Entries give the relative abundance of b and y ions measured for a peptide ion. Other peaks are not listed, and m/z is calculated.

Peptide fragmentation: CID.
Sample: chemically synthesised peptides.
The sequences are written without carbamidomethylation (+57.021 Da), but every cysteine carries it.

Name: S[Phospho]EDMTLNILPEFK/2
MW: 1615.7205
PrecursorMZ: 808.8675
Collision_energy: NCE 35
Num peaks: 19
294.181 80 y2
373.726 30 y6^2
412.075 40 b3
520.277 999 y4
537.813 10 y9^2
543.116 30 b4
633.361 390 y5
644.163 40 b5
746.445 110 y6
757.247 50 b6
860.488 200 y7
871.290 20 b7
973.572 80 y8
984.374 100 b8
1074.619 80 y9
1097.458 170 b9
1205.660 40 y10
1320.687 10 y11
1470.622 10 b12

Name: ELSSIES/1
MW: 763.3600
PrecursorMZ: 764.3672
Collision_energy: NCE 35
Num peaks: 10
235.092 25 y2
243.134 62 b2
330.166 99 b3
348.177 37 y3
417.198 234 b4
435.209 62 y4
522.241 148 y5
530.282 851 b5
635.325 25 y6
659.325 999 b6

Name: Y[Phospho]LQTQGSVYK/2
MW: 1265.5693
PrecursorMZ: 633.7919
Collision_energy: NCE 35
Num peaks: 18
310.176 250 y2
341.182 10 y6^2
357.121 360 b2
409.245 80 y3
455.735 90 y8^2
485.180 190 b3
496.277 70 y4
512.277 20 y9^2
553.298 829 y5
586.227 180 b4
681.357 250 y6
714.286 340 b5
771.307 50 b6
782.404 999 y7
858.339 50 b7
910.463 370 y8
957.408 210 b8
1120.471 180 b9

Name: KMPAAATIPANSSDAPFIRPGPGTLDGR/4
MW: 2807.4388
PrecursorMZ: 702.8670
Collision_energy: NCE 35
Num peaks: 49
232.140 20 y2
336.181 20 b7^2
392.723 40 b8^2
441.249 10 b9^2
461.589 140 y13^3
476.768 30 b10^2
485.269 50 y14^3
499.270 30 b5
513.278 50 y10^2
533.789 40 b11^2
552.622 10 y16^3
570.307 50 b6
577.305 110 b12^2
581.632 20 y17^3
618.321 20 y6
619.646 50 y18^3
620.821 40 b13^2
643.354 70 y12^2
671.354 220 b7
675.676 999 y20^3
678.335 110 b14^2
679.691 70 b20^3
691.881 859 y13^2
713.853 40 b15^2
727.399 200 y14^2
747.054 20 y22^3
750.056 10 b23^3
762.380 20 b16^2
770.733 60 y23^3
772.395 10 y8
784.439 589 b8
794.412 30 y24^3
818.091 10 y25^3
821.434 10 b25^3
828.429 260 y16^2
835.914 20 b17^2
850.442 50 y26^3
859.776 20 b26^3
869.448 20 y9
871.945 180 y17^2
892.456 20 b18^2
894.122 30 y27^3
928.966 90 y18^2
952.528 50 b10
964.485 20 y19^2
970.507 10 b19^2
1013.011 509 y20^2
1066.571 10 b11
1426.699 10 b15

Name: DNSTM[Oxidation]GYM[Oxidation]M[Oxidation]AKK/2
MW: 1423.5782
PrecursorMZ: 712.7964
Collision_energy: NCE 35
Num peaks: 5
598.261 444 y10^2
640.316 333 y5
655.283 999 y11^2
860.400 333 y7
1007.436 222 y8

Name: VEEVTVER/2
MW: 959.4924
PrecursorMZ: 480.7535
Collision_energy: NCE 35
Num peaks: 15
175.119 30 y1
229.118 480 b2
304.162 100 y2
358.161 220 b3
366.698 20 y6^2
403.230 130 y3
431.219 30 y7^2
457.229 170 b4
504.278 470 y4
558.277 40 b5
603.346 330 y5
657.345 20 b6
732.389 999 y6
786.388 20 b7
861.431 60 y7

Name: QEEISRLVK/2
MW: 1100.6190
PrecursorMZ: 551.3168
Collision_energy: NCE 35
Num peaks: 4
478.264 999 b8^2
602.398 333 y5
844.525 666 y7
955.521 999 b8

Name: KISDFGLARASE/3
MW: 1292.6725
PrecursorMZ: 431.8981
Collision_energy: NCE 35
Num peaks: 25
148.060 120 y1
235.092 80 y2
242.186 30 b2
267.138 170 y5^2
296.160 20 b5^2
306.130 60 y3
323.680 220 y6^2
324.671 130 b6^2
352.190 190 y7^2
381.213 450 b7^2
416.732 180 b8^2
425.725 130 y8^2
444.245 60 b4
462.231 230 y4
494.782 210 b9^2
526.754 10 y10^2
530.301 320 b10^2
533.268 969 y5
573.817 999 b11^2
583.296 30 y11^2
591.314 120 b5
646.352 60 y6
648.335 529 b6
703.373 40 y7
761.419 120 b7

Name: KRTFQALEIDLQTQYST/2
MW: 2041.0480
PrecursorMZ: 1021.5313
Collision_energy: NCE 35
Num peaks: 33
370.161 20 y3
487.775 20 b8^2
498.219 40 y4
533.319 40 b4
544.317 20 b9^2
599.267 120 y5
601.830 30 b10^2
658.372 30 b11^2
661.378 130 b5
722.401 100 b12^2
727.326 70 y6
732.415 170 b6
772.925 100 b13^2
836.954 470 b14^2
840.410 230 y7
845.499 450 b7
918.486 869 b15^2
955.437 60 y8
957.484 100 y16^2
962.002 809 b16^2
974.542 539 b8
1068.521 60 y9
1087.626 609 b9
1197.563 50 y10
1202.653 999 b10
1310.647 20 y11
1315.737 310 b11
1381.685 10 y12
1443.795 400 b12
1509.743 10 y13
1544.843 80 b13
1672.902 20 b14
1913.960 10 y16

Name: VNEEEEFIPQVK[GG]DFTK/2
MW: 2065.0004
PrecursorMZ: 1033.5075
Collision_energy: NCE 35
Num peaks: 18
395.229 10 y3
510.256 20 y4
601.246 10 b5
730.289 20 b6
752.394 60 y5
797.909 10 y12^2
851.462 30 y6
877.357 70 b7
926.952 20 y14^2
979.521 10 y7
990.441 150 b8
1076.573 999 y8
1189.658 120 y9
1314.621 10 b11
1336.726 70 y10
1465.769 30 y11
1556.759 10 b12
1594.811 20 y12

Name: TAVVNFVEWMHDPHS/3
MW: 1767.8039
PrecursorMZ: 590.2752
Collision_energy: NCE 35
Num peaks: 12
173.092 20 b2
272.160 30 b3
340.162 90 y3
371.229 10 b4
455.188 10 y4
569.243 30 y9^2
642.777 20 y10^2
699.798 110 y11^2
715.332 150 b12^2
749.333 490 y12^2
798.867 999 y13^2
834.385 40 y14^2

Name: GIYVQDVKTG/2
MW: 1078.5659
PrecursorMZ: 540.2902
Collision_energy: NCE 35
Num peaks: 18
171.113 61 b2
177.087 306 y2
305.182 510 y3
334.176 408 b3
404.250 143 y4
433.245 367 b4
452.250 184 b8^2
455.237 877 y8^2
502.774 571 b9^2
511.779 41 y9^2
519.277 367 y5
561.303 122 b5
647.336 673 y6
676.330 102 b6
746.404 408 y7
775.398 999 b7
903.493 714 b8
909.468 347 y8

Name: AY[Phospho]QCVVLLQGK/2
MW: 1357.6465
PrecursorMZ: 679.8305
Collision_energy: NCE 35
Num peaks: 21
204.134 70 y2
279.684 10 y5^2
315.074 320 b2
329.218 20 y6^2
332.193 220 y3
443.133 230 b3
445.277 559 y4
522.797 140 y9^2
558.361 999 y5
603.163 160 b4
644.312 100 y10^2
657.429 959 y6
702.232 320 b5
756.498 190 y7
801.300 579 b6
914.384 410 b7
916.528 430 y8
1027.468 430 b8
1044.587 310 y9
1155.527 230 b9
1212.548 50 b10

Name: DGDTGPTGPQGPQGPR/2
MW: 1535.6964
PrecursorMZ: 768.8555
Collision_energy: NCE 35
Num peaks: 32
272.172 90 y2
288.083 20 b3
329.193 290 y3
389.130 70 b4
418.722 20 y8^2
446.152 120 b5
447.233 40 y9^2
457.252 20 y4
497.757 30 y10^2
543.205 40 b6
546.283 739 y11^2
554.305 460 y5
574.794 899 y12^2
611.326 979 y6
625.318 649 y13^2
644.252 300 b7
682.831 410 y14^2
701.274 310 b8
711.342 140 y15^2
739.385 50 y7
798.326 20 b9
836.437 969 y8
893.459 999 y9
926.385 390 b10
983.406 170 b11
994.506 90 y10
1091.559 440 y11
1148.581 200 y12
1208.518 210 b13
1249.628 20 y13
1265.539 110 b14
1362.592 20 b15